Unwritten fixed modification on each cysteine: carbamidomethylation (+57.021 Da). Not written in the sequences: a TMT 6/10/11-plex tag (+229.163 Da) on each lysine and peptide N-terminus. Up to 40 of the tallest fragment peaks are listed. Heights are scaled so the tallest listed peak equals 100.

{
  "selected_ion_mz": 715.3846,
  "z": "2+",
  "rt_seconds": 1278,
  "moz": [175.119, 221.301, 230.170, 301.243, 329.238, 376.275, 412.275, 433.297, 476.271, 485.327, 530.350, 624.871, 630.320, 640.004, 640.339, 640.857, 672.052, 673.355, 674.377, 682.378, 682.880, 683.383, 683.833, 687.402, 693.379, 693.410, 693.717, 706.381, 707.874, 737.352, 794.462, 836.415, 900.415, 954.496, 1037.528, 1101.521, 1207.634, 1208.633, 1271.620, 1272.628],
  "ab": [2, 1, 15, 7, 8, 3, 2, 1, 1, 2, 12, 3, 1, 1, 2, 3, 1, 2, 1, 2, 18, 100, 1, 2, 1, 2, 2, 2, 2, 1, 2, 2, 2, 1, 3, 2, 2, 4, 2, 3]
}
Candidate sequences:
  VM[Oxidation]CTYPGK: secure
Theoretical neutral mass: 1428.7511 Da
Matched intensity: 74%
Bond coverage: 7 of 7
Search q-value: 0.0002
Measured neutral mass: 1428.755 Da
Marked peaks: 376.28 is y1; 433.30 is y2; 530.35 is y3; 693.41 is y4; 794.46 is y5; 954.50 is y6; 1101.52 is y7; 329.24 is b1; 476.27 is b2; 737.35 is b4; 900.42 is b5; 1037.53 is y7-CH4SO; 412.28 is b2-CH4SO; 673.36 is b4-CH4SO; 836.42 is b5-CH4SO; 301.24 is a1; 683.38 is prec-CH4SO(2+); 706.38 is prec-H2O(2+); 230.17 is intact tag

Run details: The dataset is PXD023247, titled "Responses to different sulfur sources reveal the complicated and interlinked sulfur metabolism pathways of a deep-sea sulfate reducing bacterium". The sample was sourced from Oceanidesulfovibrio marinus. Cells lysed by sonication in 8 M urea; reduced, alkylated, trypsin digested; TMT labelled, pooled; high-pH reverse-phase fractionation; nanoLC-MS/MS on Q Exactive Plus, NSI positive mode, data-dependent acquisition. Protein digestion was performed with trypsin. Setup: Q Exactive Plus, HCD.